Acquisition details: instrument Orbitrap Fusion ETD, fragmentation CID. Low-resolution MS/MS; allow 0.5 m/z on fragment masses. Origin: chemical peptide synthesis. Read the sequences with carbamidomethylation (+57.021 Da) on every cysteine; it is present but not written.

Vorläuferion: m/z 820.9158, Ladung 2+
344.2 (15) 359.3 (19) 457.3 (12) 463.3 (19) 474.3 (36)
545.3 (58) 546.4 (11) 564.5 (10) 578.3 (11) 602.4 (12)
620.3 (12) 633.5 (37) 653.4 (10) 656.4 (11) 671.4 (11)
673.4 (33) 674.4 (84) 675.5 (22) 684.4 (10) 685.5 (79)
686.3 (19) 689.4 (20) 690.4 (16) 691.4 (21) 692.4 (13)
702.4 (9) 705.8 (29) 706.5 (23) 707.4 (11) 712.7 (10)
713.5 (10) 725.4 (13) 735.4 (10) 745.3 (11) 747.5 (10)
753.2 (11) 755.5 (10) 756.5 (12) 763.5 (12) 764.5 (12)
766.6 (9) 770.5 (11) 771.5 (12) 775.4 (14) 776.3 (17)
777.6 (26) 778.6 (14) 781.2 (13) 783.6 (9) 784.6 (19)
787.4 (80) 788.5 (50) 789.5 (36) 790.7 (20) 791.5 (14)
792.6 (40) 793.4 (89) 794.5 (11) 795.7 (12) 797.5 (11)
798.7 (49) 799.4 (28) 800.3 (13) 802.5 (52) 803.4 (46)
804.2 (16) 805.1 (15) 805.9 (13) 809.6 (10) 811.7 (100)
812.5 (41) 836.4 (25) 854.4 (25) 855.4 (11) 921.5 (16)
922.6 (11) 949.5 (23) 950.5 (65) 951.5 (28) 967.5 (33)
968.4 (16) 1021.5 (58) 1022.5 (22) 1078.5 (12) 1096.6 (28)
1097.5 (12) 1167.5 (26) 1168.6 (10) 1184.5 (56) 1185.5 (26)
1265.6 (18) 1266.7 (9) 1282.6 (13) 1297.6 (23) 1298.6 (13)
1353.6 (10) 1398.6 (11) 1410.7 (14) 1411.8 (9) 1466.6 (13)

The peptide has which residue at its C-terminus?
Arginine, symbol R.

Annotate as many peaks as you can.
parent-18^2+: 811.7
y6: 674.4
y7: 787.4
y8: 950.5
y5: 545.3
y9: 1021.5
y10: 1184.5
y7 isotope: 788.5
y4: 474.3
b8: 967.5
b9: 1096.6
y8 isotope: 951.5
y10 isotope: 1185.5
b10: 1167.5
b7-18: 836.4
b7: 854.4
y11: 1297.6
b8-18: 949.5
y9 isotope: 1022.5
y6 isotope: 675.5
b6: 691.4
y3: 359.3
b8 isotope: 968.4
b3: 344.2
y12: 1410.7
y11 isotope: 1298.6
b11: 1282.6
b13: 1466.6
b9-18: 1078.5
b5: 620.3
b9 isotope: 1097.5
b4: 457.3
y5 isotope: 546.4
b7 isotope: 855.4
y13^2+ or y7-17: 770.5
y6-18: 656.4
b10 isotope: 1168.6
b12: 1353.6
y12 isotope: 1411.8

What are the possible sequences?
{"TELLM(+31.99)AYLEADALR": "90%"}

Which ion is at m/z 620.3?
The peak at m/z 620.3 comes from b5, that is, the first 5 residues (TELLM), charge 1+.